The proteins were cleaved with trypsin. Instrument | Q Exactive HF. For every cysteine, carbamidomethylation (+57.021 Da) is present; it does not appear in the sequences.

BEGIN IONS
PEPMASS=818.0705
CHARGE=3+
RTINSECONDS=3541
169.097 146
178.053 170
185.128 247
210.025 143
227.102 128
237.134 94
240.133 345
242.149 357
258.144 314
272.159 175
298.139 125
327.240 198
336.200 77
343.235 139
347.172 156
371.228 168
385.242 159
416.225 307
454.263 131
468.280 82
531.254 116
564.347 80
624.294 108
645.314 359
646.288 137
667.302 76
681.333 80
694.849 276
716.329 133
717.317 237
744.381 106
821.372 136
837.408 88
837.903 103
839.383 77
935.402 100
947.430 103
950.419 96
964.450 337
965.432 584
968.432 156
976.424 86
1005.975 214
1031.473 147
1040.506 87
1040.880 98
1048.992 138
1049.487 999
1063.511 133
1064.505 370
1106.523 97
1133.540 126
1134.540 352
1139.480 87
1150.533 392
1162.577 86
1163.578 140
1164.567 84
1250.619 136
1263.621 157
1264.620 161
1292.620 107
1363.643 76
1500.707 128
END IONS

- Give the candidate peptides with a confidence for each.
  ALGISPFHEHAEVVFTAN(deam)DSGPR - very high

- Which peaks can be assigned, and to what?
  185.13: b2+, 240.13: internal GIS-H2O, 242.15: b3+, 258.14: internal GIS, 371.23: internal LGIS, 416.23: y4+, 531.25: y5+, 645.31: b12++, 646.29: y6+, 694.85: b13++, 717.32: y7+, 744.38: b14++, 947.43: y9-H2O+, 965.43: y9+, 1005.98: y18++, 1049.49: y19++, 1064.51: y10+, 1134.54: y21++, 1163.58: y11+, 1292.62: y12+, 1363.64: y13+, 1500.71: y14+

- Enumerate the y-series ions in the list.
  y4, y5, y6, y7, y9, y10, y11, y12, y13, y14, y18, y19 and y21.

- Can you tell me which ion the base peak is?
  Ion: y19++. m/z: 1049.487. Corresponds to the last 19 residues (SPFHEHAEVVFTANDSGPR), charge 2+.

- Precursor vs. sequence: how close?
  Against the calculated m/z of 818.0679, the error is +3.2 ppm.